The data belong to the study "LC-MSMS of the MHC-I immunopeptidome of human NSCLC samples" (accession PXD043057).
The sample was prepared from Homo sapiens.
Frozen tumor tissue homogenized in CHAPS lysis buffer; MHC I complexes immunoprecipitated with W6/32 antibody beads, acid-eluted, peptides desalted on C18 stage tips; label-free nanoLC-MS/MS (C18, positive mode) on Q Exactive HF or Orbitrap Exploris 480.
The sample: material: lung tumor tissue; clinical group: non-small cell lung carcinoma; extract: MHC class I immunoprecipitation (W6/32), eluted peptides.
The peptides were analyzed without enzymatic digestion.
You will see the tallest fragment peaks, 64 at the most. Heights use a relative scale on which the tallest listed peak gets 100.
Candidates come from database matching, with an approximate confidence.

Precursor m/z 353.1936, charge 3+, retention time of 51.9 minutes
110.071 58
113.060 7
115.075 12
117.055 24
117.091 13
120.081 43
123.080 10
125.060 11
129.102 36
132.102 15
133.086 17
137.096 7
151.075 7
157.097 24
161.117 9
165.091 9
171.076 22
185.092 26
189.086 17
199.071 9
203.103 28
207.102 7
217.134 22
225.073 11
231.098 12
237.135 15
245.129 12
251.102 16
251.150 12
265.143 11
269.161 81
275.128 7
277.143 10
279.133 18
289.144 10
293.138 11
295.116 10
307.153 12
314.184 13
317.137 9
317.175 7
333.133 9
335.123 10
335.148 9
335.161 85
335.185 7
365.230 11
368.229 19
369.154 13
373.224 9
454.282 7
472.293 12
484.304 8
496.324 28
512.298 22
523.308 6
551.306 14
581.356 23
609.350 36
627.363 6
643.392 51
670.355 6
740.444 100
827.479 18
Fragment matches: 132.102 (y1 +L); 269.161 (y2 +H); 368.229 (y3 +V); 496.324 (y4 +K); 643.392 (y5 +F); 740.444 (y6 +P); 827.479 (y7 +S); 231.098 (b2 +TE); 251.150 (y2-H2O); 203.103 (a2); 365.230 (int(KVH)); 373.224 (int(PFK)); 472.293 (int(PFKV)); 512.298 (int(FKVH)); 609.350 (int(PFKVH)); 110.071 (imm(H)); 120.081 (imm(F))
Peptide: TESPFKVHL (prob. 99%)
Modifications: none | Molecular formula: C49H76N12O14 | Precursor mass error: -1.3 ppm | Intensity explained: 46% | Bonds covered: 7 of 8 | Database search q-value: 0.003 | Species: Homo sapiens | Order not fixed by the main ion series: T1-E2